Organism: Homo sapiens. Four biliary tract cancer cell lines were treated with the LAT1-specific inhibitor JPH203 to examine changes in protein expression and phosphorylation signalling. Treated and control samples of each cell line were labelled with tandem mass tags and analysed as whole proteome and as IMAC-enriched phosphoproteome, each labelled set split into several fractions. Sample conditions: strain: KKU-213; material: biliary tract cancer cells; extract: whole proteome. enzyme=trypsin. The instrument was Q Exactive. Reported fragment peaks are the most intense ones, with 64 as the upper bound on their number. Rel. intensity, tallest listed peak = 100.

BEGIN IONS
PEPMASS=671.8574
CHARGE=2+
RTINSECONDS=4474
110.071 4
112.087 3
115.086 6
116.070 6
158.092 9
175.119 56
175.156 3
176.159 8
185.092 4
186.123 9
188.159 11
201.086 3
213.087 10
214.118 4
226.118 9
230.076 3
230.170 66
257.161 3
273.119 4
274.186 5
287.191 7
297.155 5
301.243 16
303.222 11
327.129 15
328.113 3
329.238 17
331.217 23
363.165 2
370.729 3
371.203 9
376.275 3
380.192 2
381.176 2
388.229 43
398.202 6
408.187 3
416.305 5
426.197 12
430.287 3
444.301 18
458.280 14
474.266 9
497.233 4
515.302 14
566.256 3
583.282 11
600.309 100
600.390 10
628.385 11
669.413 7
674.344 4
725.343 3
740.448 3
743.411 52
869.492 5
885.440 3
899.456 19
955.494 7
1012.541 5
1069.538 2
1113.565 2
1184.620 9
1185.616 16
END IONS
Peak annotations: [(175.119, "y(1)"), (274.186, "y(2)"), (388.229, "y(3)"), (600.309, "y(5)"), (885.440, "y(8)"), (329.238, "b(1)"), (458.280, "b(2)"), (515.302, "b(3)"), (628.385, "b(4)"), (743.411, "b(5)"), (955.494, "b(7)"), (1069.538, "b(8)"), (158.092, "y(1)-NH3"), (257.161, "y(2)-NH3"), (371.203, "y(3)-NH3"), (583.282, "y(5)-NH3"), (301.243, "a(1)"), (430.287, "a(2)"), (600.390, "a(4)"), (185.092, "int(DP-CO)"), (186.123, "int(NV-CO)"), (213.087, "int(DP)"), (214.118, "int(NV)"), (230.076, "int(DN)"), (327.129, "int(PDN)"), (328.113, "int(DPD)"), (426.197, "int(PDNV)"), (112.087, "immonium R-NH3"), (230.170, "tag ion")]
Candidate: [TMT6plex]-VEGLDPDNVR
Posterior probability: 90%
PTMs: a TMT 6/10/11-plex tag on the N-terminus | Monoisotopic mass: 1341.7091 Da | Explained intensity: 69% | Bonds covered: 8 of 9 | Source protein: G-patch domain and KOW motifs-containing protein (GPKOW, Q92917) | Residues the ladder does not order: P6-D7
Probable second peptide in the scan: [TMT6plex]-TLPQAEALDR, 2+, precursor 671.88. Ions: b(2) 444.301, y(4) 474.266, b(4) 669.413, y(6) 674.344, b(5) 740.448, b(6) 869.492, y(8) 899.456, y(9) 1012.541